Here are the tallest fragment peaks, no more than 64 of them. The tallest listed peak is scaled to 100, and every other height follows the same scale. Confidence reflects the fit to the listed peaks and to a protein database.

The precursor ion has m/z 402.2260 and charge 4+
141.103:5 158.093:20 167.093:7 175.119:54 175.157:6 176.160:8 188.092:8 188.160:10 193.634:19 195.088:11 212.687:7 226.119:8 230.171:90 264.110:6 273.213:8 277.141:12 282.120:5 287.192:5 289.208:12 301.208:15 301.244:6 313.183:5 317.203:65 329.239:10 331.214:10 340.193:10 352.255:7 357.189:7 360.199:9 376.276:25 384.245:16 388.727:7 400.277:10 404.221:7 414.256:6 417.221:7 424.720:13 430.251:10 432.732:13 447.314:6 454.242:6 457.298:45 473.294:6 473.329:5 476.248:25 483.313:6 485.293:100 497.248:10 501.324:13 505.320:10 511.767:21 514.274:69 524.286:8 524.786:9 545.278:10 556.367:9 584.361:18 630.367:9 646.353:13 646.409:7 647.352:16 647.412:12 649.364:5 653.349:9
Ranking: {"[TMT6plex]-SPAVASGHRPGAGGR": "99%"}
Modifications: a TMT 6/10/11-plex tag on the N-terminus | Intensity explained: 62% | Bond coverage: 11 of 14 | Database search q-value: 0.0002 | Protein's organism: Mus musculus | Neutral mass: 1604.875 Da
Assignments: 158.093 = y1-NH3, 167.093 = int GH-CO, 175.119 = y1, 195.088 = int GH, 226.119 = int PGA, 230.171 = tag ion, 264.110 = int SGH-H2O, 282.120 = int SGH, 289.208 = a1, 317.203 = b1, 360.199 = y4, 404.221 = y8++, 414.256 = b2, 417.221 = y5, 432.732 = y9++, 457.298 = a3, 476.248 = y10++, 485.293 = b3, 497.248 = y6-NH3, 511.767 = y11++, 514.274 = y6, 556.367 = a4, 584.361 = b4, 653.349 = y7-NH3

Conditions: Sample origin: Mus musculus. Recorded for this sample: material: liver. Protein cleavage by trypsin. The measurements were made on Q Exactive HF.